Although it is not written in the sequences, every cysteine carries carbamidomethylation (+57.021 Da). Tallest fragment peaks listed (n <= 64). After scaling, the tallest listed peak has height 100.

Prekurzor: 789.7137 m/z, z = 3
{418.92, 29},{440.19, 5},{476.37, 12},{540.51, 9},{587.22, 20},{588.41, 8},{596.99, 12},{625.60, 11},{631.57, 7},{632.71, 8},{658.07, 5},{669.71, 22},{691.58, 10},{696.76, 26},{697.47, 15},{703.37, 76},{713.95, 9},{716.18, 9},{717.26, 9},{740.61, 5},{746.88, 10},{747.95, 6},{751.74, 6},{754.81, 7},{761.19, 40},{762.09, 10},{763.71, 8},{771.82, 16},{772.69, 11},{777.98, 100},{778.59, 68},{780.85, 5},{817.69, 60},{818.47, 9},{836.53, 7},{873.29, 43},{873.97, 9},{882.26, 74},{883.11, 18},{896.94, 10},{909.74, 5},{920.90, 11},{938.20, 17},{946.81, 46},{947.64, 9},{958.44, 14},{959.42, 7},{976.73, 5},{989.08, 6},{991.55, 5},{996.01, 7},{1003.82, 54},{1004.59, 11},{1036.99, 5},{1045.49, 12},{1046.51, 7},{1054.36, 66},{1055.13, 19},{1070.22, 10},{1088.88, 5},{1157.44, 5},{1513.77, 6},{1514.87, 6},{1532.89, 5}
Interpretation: EMTNEEIEQAIKDFGEATRR [very strong]
Modified residues: none; Chemical formula: C98H159N29O37S; Precursor error: +0.9 ppm; Explained intensity: 54%; Bond coverage: 12 of 19; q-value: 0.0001; Precursor neutral mass: 2366.119 Da; Residues whose order the peaks leave open: K12-D13, F14-R20
Ions assigned:
* 703.37 = y18^3
* 882.26 = y15^2
* 1054.36 = y18^2
* 817.69 = y14^2
* 1003.82 = y17^2
* 946.81 = y16^2
* 761.19 = y13^2
* 418.92 = y7^2
* 696.76 = y12^2
* 669.71 = y17^3
* 587.22 = b5-H2O
* 958.44 = b8-H2O
* 476.37 = b4 or y8^2
* 596.99 = y10^2
* 746.88 = y19^3
* 717.26 = b6-NH3
* 540.51 = y9^2
* 716.18 = b6-H2O
* 632.71 = y11^2
* 631.57 = y16^3
* 836.53 = y7
* 1513.77 = b13-H2O
* 1514.87 = b13-H2O iso1
* 1157.44 = b10-H2O

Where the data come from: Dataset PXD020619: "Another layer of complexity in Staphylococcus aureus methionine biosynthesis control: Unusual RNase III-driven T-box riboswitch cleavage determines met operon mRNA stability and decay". The sample derives from Staphylococcus aureus subsp. aureus str. Newman. Proteins were cut into peptides with trypsin. Ion dissociation was performed by CID. Fragment tolerance: 0.5 m/z.